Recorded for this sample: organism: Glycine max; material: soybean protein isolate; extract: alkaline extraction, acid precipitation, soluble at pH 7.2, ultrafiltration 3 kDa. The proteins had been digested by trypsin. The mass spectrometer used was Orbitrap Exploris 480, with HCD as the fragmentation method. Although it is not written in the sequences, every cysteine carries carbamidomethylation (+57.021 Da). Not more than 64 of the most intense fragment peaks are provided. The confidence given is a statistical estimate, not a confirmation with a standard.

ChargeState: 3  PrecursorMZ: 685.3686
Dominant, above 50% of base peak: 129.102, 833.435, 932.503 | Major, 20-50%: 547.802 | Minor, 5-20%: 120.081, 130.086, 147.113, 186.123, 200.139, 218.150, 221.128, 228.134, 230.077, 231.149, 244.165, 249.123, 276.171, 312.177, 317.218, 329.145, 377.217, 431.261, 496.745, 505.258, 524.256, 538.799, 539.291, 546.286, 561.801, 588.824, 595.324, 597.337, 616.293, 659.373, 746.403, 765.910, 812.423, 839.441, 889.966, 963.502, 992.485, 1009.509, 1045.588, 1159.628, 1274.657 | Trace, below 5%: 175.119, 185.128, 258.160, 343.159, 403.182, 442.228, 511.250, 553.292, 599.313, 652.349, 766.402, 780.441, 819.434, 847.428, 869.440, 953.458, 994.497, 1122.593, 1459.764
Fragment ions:
  120.081 immonium F
  129.102 y1-H2O
  130.086 y1-NH3
  147.113 y1
  186.123 internal-GK
  200.139 y2-H2O
  218.150 y2
  221.128 internal-FT-CO
  228.134 internal-NI
  230.077 internal-DN
  249.123 internal-FT
  258.160 b2-H2O
  276.171 b2
  317.218 y3
  329.145 internal-DNV
  343.159 internal-DNI
  377.217 b3
  403.182 internal-SSLD
  431.261 y4
  442.228 internal-DNIV
  496.745 b9-NH3 2+
  505.258 b9 2+
  546.286 y5
  553.292 b10-NH3 2+
  561.801 b10 2+
  595.324 b5
  652.349 b6
  659.373 y6
  746.403 y7
  765.910 y15 2+
  780.441 b7
  812.423 b15 2+
  833.435 y8
  839.441 y16 2+
  869.440 b16 2+
  889.966 y17 2+
  932.503 y9
  963.502 y18 2+
  992.485 b9-NH3
  1009.509 b9
  1045.588 y10
  1122.593 b10
  1159.628 y11
  1274.657 y12
  1459.764 y14
Putative IDs:
#1 KFTFAGKDNIVSSLDNVAK, very strong
Formula: C92H148N24O29
Calculated mass: 2053.0844 Da
Error: -0.2 ppm
Intensity explained: 79%
Bond coverage: 18 of 18
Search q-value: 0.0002
Observed mass: 2053.084 Da